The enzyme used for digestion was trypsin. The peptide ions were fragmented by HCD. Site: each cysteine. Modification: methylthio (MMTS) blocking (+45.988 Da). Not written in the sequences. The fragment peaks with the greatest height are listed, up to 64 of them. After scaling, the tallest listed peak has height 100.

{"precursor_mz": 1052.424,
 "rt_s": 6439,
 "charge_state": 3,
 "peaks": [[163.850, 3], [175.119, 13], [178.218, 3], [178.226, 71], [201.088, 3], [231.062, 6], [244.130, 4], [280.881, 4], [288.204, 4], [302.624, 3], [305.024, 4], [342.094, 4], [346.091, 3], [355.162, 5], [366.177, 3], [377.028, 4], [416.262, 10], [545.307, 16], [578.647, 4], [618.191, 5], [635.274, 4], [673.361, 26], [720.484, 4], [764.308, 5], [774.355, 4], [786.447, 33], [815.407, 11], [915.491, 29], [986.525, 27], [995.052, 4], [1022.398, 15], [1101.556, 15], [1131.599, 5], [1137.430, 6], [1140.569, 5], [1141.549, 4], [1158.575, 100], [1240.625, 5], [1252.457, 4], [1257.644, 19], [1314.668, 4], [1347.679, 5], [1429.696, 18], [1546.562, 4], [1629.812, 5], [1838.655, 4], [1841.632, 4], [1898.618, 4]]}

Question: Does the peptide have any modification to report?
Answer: Yes, the following: deamidation on N15.

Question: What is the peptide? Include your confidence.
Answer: FKDDEEEEDDDDDEN[Deamidated]GVGDAELQEQLR, probability 98%

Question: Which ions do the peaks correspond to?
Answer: 1158.575 = y10, 786.447 = y6, 915.491 = y7, 986.525 = y8, 673.361 = y5, 1257.644 = y11, 1429.696 = y13, 545.307 = y4, 1101.556 = y9, 1022.398 = b8, 175.119 = y1, 416.262 = y3, 231.062 = int. DD, 1137.430 = b9, 1140.569 = y10-H2O, 764.308 = b6, 1240.625 = y11-NH3, 1898.618 = b16, 1141.549 = y10-NH3, 1314.668 = y12, 1841.632 = b15, 1252.457 = b10, 244.130 = int. KD, 635.274 = b5, 288.204 = y2, 201.088 = int. AE, 346.091 = int. DDD

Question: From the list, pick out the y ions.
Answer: y1, y2, y3, y4, y5, y6, y7, y8, y9, y10, y11, y12 and y13.

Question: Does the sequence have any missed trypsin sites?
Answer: 1 missed: after K2.